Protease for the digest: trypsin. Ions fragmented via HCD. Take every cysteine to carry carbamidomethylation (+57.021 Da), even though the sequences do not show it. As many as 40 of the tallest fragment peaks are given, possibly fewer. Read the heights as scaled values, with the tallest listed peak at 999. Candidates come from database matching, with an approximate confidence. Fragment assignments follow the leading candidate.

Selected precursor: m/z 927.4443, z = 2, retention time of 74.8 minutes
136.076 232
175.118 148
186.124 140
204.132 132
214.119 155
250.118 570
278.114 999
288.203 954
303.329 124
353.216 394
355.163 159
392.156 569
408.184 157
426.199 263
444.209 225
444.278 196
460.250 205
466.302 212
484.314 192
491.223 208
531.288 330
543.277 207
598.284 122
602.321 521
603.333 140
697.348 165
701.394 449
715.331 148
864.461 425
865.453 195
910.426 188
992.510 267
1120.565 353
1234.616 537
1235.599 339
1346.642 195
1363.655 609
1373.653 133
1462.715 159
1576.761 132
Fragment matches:
| m/z | ion |
|---|---|
| 136.08 | Imm-Y |
| 175.12 | y1 |
| 186.12 | int(NV-CO) |
| 214.12 | int(NV) |
| 250.12 | a2 |
| 278.11 | b2 |
| 288.20 | y2 |
| 392.16 | b3 |
| 460.25 | y4 |
| 491.22 | b4 |
| 531.29 | y5 |
| 602.32 | y6 |
| 701.39 | y7 |
| 864.46 | y8 |
| 992.51 | y9 |
| 1120.57 | y10 |
| 1234.62 | y11 |
| 1346.64 | y12-NH3 |
| 1363.66 | y12 |
| 1462.72 | y13 |
| 1576.76 | y14 |
Putative peptide: NYNVENQQYVAAGDLR (99%)
Molecular formula: C79H120N24O28; Error: +2.0 ppm; Intensity explained: 69%; Bond coverage: 13 of 15; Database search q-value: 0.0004; Termini: one end was not made by the enzyme